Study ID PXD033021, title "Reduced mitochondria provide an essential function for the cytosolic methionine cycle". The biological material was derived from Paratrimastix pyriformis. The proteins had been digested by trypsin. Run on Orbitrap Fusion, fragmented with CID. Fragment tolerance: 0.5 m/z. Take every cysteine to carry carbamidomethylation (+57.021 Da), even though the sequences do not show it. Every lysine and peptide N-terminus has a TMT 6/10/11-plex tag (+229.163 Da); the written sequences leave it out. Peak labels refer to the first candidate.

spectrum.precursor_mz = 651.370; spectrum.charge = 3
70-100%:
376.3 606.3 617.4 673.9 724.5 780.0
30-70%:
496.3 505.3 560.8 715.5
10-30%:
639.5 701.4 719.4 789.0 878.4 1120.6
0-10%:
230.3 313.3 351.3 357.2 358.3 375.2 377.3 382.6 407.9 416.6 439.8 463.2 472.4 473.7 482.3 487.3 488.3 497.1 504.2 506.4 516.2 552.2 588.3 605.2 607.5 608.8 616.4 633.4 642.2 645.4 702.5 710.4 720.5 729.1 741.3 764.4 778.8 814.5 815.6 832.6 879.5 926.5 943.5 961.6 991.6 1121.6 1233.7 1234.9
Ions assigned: 376.3 = y1, 505.3 = y2, 606.3 = y3, 719.4 = y4, 832.6 = y5, 961.6 = y6, 633.4 = b4, 764.4 = b5, 878.4 = b6, 439.8 = b6²⁺, 991.6 = b7, 496.3 = b7²⁺, 1120.6 = b8, 560.8 = b8²⁺, 1233.7 = b9, 617.4 = b9²⁺, 673.9 = b10²⁺, 724.5 = b11²⁺, 588.3 = y3-H2O, 701.4 = y4-H2O, 814.5 = y5-H2O, 943.5 = y6-H2O, 715.5 = b11-H2O²⁺, 780.0 = b12-H2O²⁺, 789.0 = b12²⁺ or y12-H2O²⁺, 377.3 = y1 13C, 506.4 = y2 13C, 607.5 = y3 13C, 720.5 = y4 13C, 815.6 = y5-H2O 13C, 879.5 = b6 13C, 1121.6 = b8 13C, 1234.9 = b9 13C
Leading candidate: QAGFMNIELLTEK, confident
Modified residues: only the fixed ones
Elemental formula: C82[13C]8H148N18[15N]2O25S
Calculated monoisotopic mass: 1951.0854 Da
Matched intensity: 87%
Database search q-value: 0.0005
From protein: dihydropyrimidine dehydrogenase (NADP(+)) (PAPYR_7651, A0ABQ8UI72)
Organism: Paratrimastix pyriformis
Peptide ends: one end was not made by the enzyme
Order not fixed by the main ion series: Q1-F4